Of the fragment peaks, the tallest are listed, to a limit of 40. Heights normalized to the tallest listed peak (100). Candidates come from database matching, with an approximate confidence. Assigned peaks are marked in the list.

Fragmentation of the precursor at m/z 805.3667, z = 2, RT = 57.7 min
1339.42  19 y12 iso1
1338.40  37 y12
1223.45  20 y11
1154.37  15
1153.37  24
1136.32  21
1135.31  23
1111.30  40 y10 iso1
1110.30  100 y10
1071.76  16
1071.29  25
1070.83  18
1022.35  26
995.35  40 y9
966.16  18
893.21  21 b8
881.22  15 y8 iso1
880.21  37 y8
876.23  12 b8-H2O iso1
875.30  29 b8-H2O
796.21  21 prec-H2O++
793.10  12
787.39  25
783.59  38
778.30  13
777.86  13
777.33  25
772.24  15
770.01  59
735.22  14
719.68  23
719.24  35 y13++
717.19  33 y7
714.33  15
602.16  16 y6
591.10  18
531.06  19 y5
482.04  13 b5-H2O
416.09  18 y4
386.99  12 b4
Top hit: TAVDIDDYDADGAIR (99%)
Mods: none | Molecular formula: C67H104N18O28 | Error: -4.9 ppm | Share of listed intensity explained: 54% | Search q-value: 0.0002

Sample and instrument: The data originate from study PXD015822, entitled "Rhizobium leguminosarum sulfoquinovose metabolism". This sample is of Rhizobium cf. leguminosarum origin. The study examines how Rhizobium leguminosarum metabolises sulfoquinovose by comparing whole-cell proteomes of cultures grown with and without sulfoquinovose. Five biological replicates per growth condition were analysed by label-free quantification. Sample details: material: whole cell lysate; treatment: sulfoquinovose. Proteins were digested with trypsin. Precursors were fragmented using CID; instrument: LTQ Orbitrap Elite. MS2 resolution: low (0.5 m/z tolerance).